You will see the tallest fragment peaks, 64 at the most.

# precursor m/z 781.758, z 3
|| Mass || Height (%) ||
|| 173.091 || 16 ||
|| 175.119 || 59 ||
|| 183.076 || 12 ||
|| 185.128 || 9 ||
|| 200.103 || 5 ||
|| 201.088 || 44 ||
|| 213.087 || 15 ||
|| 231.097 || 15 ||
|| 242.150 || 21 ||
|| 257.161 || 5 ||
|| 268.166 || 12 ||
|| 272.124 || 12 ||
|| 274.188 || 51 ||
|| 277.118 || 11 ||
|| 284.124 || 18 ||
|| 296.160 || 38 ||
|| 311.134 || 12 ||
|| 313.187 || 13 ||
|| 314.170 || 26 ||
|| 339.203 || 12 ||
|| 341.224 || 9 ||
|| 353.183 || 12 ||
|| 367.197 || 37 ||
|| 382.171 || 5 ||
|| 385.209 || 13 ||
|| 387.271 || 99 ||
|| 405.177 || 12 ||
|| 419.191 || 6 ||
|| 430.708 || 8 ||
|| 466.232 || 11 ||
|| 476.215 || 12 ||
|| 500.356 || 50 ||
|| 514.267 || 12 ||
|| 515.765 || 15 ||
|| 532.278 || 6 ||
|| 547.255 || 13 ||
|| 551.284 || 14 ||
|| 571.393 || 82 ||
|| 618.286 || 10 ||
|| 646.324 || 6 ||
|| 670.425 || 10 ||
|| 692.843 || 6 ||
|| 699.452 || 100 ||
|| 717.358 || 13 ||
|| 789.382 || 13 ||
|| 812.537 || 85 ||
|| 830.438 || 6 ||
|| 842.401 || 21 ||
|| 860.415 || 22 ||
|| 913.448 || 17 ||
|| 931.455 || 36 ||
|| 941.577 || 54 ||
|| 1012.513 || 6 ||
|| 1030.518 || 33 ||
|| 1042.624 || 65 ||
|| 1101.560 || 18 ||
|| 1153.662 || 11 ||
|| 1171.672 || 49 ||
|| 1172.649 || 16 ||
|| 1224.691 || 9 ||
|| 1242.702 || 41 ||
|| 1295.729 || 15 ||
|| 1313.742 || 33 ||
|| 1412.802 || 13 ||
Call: EALAFEQAAVAAETELQALLVR
Posterior probability: 0.99
PTMs: none | Calculated monoisotopic mass: 2342.2482 Da | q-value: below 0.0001 | Taxon: Escherichia coli
Peak labels:
699.45 → y6+
387.27 → y3+
812.54 → y7+
571.39 → y5+
1042.62 → y9+
175.12 → y1+
941.58 → y8+
274.19 → y2+
500.36 → y4+
1171.67 → y10+
201.09 → b2+
1242.70 → y11+
296.16 → b3-H2O+
367.20 → b4-H2O+
931.46 → b9+
1030.52 → b10+
1313.74 → y12+
314.17 → b3+
860.42 → b8+
842.40 → b8-H2O+
242.15 → LQ internal
1101.56 → b11+
913.45 → b9-H2O+
173.09 → a2+
213.09 → ET-H2O internal
1295.73 → y12-H2O+
231.10 → ET internal
385.21 → b4+
789.38 → b7+
1412.80 → y13+
313.19 → LQA internal
476.22 → AFEQ internal
514.27 → b5-H2O+
183.08 → b2-H2O+
272.12 → AAE internal
405.18 → FEQ internal
277.12 → FE internal
1153.66 → y10-H2O+
1224.69 → y11-H2O+
185.13 → AL internal
532.28 → b5+
1012.51 → b10-H2O+
257.16 → y2-NH3+
200.10 → QA internal

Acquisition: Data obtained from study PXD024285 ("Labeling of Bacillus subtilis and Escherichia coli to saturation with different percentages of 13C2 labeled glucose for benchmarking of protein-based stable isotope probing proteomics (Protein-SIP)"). The study's record names Escherichia coli and Bacillus subtilis subsp. subtilis 6051-HGW. Recorded for this sample: strain: K12; material: cells; medium: M9 minimal medium with glucose; treatment: glucose-2-13C labeling; dose: 0% 13C2 glucose (natural abundance). Cleavage enzyme: trypsin. The fragmentation method was HCD, and the measurements were made on Q Exactive Plus.